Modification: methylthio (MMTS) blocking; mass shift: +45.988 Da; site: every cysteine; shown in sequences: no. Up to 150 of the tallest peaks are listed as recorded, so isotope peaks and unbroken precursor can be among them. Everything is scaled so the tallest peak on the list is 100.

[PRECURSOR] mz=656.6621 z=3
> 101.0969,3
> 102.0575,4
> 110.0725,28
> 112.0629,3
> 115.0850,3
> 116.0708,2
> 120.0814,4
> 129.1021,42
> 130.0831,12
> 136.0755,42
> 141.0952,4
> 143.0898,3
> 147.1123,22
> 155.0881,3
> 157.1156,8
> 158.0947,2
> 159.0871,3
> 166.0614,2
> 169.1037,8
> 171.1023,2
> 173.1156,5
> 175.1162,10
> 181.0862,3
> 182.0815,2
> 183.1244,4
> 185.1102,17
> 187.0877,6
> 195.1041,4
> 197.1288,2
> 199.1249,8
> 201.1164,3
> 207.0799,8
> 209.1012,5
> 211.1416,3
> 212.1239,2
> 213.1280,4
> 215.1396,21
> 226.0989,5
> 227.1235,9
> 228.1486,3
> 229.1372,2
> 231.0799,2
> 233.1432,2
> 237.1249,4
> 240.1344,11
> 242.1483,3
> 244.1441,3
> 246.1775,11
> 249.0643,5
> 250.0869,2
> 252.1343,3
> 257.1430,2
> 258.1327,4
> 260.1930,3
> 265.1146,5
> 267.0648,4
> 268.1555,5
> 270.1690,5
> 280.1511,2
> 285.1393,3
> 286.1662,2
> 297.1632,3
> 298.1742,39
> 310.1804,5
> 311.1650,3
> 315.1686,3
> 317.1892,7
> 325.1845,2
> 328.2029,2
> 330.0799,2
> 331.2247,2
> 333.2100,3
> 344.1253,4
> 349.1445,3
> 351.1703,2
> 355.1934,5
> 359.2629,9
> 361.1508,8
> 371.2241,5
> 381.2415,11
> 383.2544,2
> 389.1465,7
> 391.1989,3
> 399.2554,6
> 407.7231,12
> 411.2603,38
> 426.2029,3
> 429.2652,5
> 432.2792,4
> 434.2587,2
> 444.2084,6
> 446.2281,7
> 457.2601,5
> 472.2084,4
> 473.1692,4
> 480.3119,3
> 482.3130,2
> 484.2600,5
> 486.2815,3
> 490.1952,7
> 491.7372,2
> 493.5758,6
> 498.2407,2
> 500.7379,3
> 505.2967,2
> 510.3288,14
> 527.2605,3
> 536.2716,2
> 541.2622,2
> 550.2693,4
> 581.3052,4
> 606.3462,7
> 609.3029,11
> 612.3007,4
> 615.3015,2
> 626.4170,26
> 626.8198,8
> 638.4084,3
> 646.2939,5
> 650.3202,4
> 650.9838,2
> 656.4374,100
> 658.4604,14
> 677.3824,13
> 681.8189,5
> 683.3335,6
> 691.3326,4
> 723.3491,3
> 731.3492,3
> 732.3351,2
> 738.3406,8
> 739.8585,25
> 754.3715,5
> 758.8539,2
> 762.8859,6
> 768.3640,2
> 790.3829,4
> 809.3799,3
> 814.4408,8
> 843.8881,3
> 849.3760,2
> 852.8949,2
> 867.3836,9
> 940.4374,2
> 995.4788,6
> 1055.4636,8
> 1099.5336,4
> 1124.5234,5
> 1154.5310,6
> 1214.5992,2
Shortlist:
  KGEEPAAAADDVHATATSVK 0.99
Mods: none | Formula: C82H134N24O32 | Mass error: +2.5 ppm | Intensity explained: 22% | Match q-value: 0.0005 | Taxon: Solanum tuberosum
Marked peaks: 110.0725 -> H immonium, 129.1021 -> y1-H2O+, 147.1123 -> y1+, 244.1441 -> y5-H2O++, 246.1775 -> y2+, 315.1686 -> b3+, 333.2100 -> y3+, 407.7231 -> y8++, 426.2029 -> b4-H2O+, 434.2587 -> y4+, 444.2084 -> b4+, 457.2601 -> y9++, 505.2967 -> y5+, 541.2622 -> b5+, 606.3462 -> y6+, 612.3007 -> b6+, 646.2939 -> b13++, 650.9838 -> precursor-NH3+++, 677.3824 -> y7+, 681.8189 -> b14++, 683.3335 -> b7+, 732.3351 -> b15++, 754.3715 -> b8+, 758.8539 -> b16-H2O++, 762.8859 -> y16++, 809.3799 -> b17-H2O++, 814.4408 -> y8+, 852.8949 -> b18-H2O++, 940.4374 -> b10+, 1055.4636 -> b11+, 1154.5310 -> b12+, 1214.5992 -> y12+

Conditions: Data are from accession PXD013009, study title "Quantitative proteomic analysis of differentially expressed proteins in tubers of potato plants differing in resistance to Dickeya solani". The material is from Solanum tuberosum. The sample: material: tuber tissue. For digestion, trypsin was used. Recorded on Q Exactive.